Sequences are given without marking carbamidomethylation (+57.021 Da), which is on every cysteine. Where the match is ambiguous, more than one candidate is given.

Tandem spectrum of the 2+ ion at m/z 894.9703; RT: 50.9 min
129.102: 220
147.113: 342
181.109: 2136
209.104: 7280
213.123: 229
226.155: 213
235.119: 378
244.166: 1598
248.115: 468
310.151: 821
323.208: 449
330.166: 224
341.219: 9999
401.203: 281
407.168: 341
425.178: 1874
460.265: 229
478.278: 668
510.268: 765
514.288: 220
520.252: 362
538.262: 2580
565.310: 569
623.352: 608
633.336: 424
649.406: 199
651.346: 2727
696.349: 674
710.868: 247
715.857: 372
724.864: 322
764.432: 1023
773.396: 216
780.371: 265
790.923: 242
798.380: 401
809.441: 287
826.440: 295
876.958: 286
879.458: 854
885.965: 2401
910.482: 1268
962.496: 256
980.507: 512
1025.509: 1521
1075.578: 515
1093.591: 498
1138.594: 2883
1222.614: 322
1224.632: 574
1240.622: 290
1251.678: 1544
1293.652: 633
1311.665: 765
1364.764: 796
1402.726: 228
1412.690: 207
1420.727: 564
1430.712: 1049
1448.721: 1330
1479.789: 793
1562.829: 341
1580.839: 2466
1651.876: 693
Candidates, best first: {"HATDLIIDTIMSHPPK": "99%"}
Precursor mass error: +1.1 ppm
Share of listed intensity explained: 95%
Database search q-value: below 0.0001
Source protein: Ribonucleoside hydrolase (rihB, A0A6L9JLJ7)
Residues: 104-119
Taxon: Photorhabdus laumondii
Fragment assignments: 147.113 = y1; 244.166 = y2; 341.219 = y3; 478.278 = y4; 565.310 = y5; 696.349 = y6; 809.441 = y7; 910.482 = y8; 1025.509 = y9; 1138.594 = y10; 1251.678 = y11; 1364.764 = y12; 1479.789 = y13; 1580.839 = y14; 790.923 = y14^2+; 1651.876 = y15; 826.440 = y15^2+; 209.104 = b2; 310.151 = b3; 425.178 = b4; 538.262 = b5; 651.346 = b6; 764.432 = b7; 879.458 = b8; 980.507 = b9; 1093.591 = b10; 1224.632 = b11; 1311.665 = b12; 1448.721 = b13; 724.864 = b13^2+; 773.396 = b14^2+; 129.102 = y1-18; 226.155 = y2-18; 323.208 = y3-18; 460.265 = y4-18; 1562.829 = y14-18; 407.168 = b4-18; 520.252 = b5-18; 633.336 = b6-18; 962.496 = b9-18; 1075.578 = b10-18; 1293.652 = b12-18; 1430.712 = b13-18; 715.857 = b13-18^2+; 181.109 = a2; 510.268 = a5; 623.352 = a6; 1420.727 = a13; 885.965 = prec-18^2+; 235.119 = int. HP; 330.166 = int. TDL; 401.203 = int. ATDL

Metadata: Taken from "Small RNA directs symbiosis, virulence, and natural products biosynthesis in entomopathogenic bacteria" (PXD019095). Origin (species): Photorhabdus laumondii. Protease for the digest: trypsin. Recorded on Q Exactive.